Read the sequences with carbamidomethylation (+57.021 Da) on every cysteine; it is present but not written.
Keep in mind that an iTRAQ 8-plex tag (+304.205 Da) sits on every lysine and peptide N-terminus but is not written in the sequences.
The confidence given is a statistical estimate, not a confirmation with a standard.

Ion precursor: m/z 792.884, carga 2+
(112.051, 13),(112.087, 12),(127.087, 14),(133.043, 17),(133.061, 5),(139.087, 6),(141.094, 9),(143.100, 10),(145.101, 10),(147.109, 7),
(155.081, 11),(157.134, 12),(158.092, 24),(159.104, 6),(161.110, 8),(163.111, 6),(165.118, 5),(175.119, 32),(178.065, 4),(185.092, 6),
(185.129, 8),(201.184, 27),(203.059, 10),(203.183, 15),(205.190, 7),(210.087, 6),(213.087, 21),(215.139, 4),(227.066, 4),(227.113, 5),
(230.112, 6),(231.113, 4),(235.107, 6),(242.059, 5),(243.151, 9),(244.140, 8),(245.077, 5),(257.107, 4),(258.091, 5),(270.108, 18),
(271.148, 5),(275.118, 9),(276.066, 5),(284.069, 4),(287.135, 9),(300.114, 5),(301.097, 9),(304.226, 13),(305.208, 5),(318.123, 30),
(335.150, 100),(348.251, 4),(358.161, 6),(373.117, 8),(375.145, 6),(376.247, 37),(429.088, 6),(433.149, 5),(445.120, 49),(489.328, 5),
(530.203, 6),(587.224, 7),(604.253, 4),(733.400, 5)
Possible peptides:
* ALEDFTGPDCR: 0.99
Intensity explained: 44% | Bonds covered: 6 of 10 | Residues the ladder does not order: E3-D4, F5-T6, G7-D9
Identified fragments: 175.119 (y1), 335.150 (y2), 604.253 (y5), 376.247 (b1), 489.328 (b2), 733.400 (b4), 158.092 (y1-17), 318.123 (y2-17), 433.149 (y3-17), 530.203 (y4-17), 587.224 (y5-17), 348.251 (a1), 270.108 (int(GPD)), 358.161 (int(LED)), 373.117 (int(PDC)), 112.087 (imm(R-17)), 133.043 (imm(C(cam))), 305.208 (intact tag)

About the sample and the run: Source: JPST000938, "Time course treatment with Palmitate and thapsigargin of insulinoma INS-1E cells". organism=Rattus rattus. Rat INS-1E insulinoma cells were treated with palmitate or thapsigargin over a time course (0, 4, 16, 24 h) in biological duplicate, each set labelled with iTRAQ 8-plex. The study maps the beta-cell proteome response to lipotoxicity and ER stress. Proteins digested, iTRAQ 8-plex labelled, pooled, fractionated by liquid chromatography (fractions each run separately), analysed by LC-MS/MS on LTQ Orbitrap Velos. Sample details: material: INS-1E insulinoma cells; strain: INS-1E. Digestion enzyme: trypsin. The measurements used LTQ Orbitrap Velos as the mass spectrometer and HCD for fragmentation.